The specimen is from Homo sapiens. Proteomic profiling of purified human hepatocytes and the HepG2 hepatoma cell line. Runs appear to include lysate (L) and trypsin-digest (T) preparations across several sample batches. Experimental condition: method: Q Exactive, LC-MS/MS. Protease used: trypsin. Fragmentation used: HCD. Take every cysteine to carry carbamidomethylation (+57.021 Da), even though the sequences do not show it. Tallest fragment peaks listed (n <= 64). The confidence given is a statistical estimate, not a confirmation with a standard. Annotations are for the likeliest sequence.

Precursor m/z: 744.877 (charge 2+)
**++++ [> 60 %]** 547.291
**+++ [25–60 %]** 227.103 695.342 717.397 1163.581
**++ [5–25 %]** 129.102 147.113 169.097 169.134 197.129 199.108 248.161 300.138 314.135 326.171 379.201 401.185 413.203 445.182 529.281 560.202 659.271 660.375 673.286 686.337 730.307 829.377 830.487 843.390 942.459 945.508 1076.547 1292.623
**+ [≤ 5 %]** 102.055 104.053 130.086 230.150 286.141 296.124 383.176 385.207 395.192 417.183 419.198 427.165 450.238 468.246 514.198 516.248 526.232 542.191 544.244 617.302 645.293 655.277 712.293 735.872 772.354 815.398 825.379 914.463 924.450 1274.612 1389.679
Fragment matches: 547.29 (y(5)), 695.34 (y(13)++), 227.10 (int(PE)), 717.40 (y(7)), 1163.58 (y(11)), 197.13 (b(2)), 169.13 (a(2)), 248.16 (y(2)), 945.51 (y(9)), 314.14 (int(PES)), 560.20 (int(PESMD)), 199.11 (int(PE-CO)), 830.49 (y(8)), 1292.62 (y(12)), 326.17 (b(3)), 147.11 (y(1)), 1076.55 (y(10)), 379.20 (y(3)), 686.34 (y(13)-H2O++), 942.46 (b(9)), 169.10 (int(PA)), 659.27 (b(6)), 401.19 (int(PAMT)), 413.20 (b(4)), 129.10 (y(1)-H2O), 673.29 (int(PESMDL)), 829.38 (b(8)), 529.28 (y(5)-H2O), 660.38 (y(6)), 300.14 (int(PAM)), 450.24 (y(4)), 130.09 (y(1)-NH3), 1389.68 (y(13)), 104.05 (imm M), 296.12 (int(PES-H2O)), 230.15 (y(2)-H2O), 417.18 (int(MDLG)), 735.87 (parent-H2O++), 914.46 (a(9)), 772.35 (b(7)), 102.06 (imm E), 544.24 (b(5)), 526.23 (b(5)-H2O), 395.19 (b(4)-H2O), 1274.61 (y(12)-H2O), 516.25 (a(5)), 924.45 (b(9)-H2O), 286.14 (int(DLG)), 385.21 (a(4))
Assignment: VPESMDLGIPAMTK
Estimated confidence: high, 99%
Competing matches: none close
PTMs: none
Elemental formula: C64H109N15O21S2
Bonds covered: 13 of 13
From protein: Group XIIB secretory phospholipase A2-like protein (PLA2G12B, Q9BX93)
Protein's organism: Homo sapiens
Precursor neutral mass: 1487.739 Da
Order not fixed by the main ion series: none